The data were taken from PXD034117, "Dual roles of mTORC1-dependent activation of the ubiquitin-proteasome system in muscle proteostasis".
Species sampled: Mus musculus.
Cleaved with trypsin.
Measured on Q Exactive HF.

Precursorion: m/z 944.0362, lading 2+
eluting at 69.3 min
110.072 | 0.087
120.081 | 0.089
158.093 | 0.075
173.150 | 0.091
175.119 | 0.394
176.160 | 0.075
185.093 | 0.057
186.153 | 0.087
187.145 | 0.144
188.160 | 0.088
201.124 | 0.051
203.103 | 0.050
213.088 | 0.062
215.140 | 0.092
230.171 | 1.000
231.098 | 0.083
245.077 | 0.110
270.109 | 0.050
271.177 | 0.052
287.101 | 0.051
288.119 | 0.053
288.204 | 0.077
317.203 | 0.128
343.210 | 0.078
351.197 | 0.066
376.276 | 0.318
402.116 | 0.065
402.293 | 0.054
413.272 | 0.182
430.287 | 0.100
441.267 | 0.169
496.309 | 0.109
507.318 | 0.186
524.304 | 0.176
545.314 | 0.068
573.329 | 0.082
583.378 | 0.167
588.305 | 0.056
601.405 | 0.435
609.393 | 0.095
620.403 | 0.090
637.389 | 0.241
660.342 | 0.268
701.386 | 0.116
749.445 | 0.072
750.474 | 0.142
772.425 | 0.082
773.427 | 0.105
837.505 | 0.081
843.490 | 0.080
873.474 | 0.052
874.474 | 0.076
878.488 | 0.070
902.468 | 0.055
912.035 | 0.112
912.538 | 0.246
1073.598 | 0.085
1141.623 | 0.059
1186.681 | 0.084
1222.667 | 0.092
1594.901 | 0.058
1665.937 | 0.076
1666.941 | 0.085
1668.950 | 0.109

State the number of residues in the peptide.
The peptide has 15 residues.

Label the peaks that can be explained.
175.119 y1
288.204 y2
601.405 y5
1073.598 y10
1186.681 y11
441.267 b2
588.305 b3
701.386 b4
158.093 y1-NH3
271.177 y2-NH3
524.304 b3-CH4SO
637.389 b4-CH4SO
750.474 b5-CH4SO
837.505 b6-CH4SO
1222.667 b10-CH4SO
413.272 a2
912.035 p-CH4SO²⁺
287.101 internal NGD
230.171 whole tag

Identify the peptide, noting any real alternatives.
(tmt)-PNM(ox)IISVNGDLVTIR
Conf.: 99%
Could also be: n/a

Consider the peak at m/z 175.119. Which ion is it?
At m/z 175.119: y1, corresponding to the last residue (R), charge 1+.

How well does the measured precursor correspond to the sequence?
+4.2 ppm, based on a calculated m/z of 944.0322.

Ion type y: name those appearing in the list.
y1, y2, y5, y10 and y11.